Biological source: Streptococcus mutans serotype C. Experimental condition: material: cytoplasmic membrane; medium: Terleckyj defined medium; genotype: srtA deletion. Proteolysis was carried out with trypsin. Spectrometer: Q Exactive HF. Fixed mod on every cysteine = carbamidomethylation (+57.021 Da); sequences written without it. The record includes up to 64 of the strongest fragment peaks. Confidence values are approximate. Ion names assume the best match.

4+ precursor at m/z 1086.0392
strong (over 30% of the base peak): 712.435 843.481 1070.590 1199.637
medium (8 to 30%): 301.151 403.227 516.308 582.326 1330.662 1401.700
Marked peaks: 403.227 [y3 +EVR], 516.308 [y4 +L], 712.435 [y6 +PV], 843.481 [y7 +M], 1070.590 [y9 +NI], 1199.637 [y10 +E], 1330.662 [y11 +M], 1401.700 [y12 +A], 301.151 [b4], 582.326 [b7-18]
Putative IDs:
1) GTAASIVYGAFEQIKEATGNDALEVFEQAMENIMPVLEVR (possible, 60%)
Measured neutral mass: 4340.128 Da